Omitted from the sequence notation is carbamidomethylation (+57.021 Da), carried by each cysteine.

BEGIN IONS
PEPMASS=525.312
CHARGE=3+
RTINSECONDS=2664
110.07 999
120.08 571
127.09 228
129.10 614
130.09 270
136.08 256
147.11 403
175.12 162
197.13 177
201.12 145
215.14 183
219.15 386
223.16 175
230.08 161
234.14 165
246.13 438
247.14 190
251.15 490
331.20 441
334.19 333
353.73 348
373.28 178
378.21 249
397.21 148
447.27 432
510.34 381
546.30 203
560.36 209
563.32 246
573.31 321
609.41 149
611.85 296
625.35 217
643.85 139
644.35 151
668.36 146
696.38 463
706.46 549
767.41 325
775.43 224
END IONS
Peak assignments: immonium H at 110.07; immonium F at 120.08; y1-18 at 129.10; y1-17 at 130.09; y1 at 147.11; int. PV at 197.13; a2 at 219.15; int. IH-28 at 223.16; b2 at 247.14; int. IH at 251.15; int. PVH at 334.19; y6^2 at 353.73; y3 at 373.28; int. PVHL at 447.27; y4 at 510.34; int. PVHLI at 560.36; y5 at 609.41; b6 at 625.35; b7 at 696.38; y6 at 706.46; b8 at 767.41
Peptide: VFIHGAAATPVHLIK
ID confidence: 99%
Other contenders: none
Modifications: none
Elemental formula: C75H120N20O17
Calculated monoisotopic mass: 1572.9140 Da
Protein: Acetyl-CoA hydrolase (DPMN_118907, A0A9D4GI90)
Observed mass: 1572.914 Da

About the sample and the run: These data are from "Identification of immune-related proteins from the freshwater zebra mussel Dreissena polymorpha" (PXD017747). Source species: Dreissena polymorpha. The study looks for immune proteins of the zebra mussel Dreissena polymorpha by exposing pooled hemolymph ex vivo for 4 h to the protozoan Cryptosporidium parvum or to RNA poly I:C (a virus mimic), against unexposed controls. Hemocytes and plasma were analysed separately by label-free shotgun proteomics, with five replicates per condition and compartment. Proteins were proteolysed with trypsin. Instrument of acquisition: Q Exactive HF.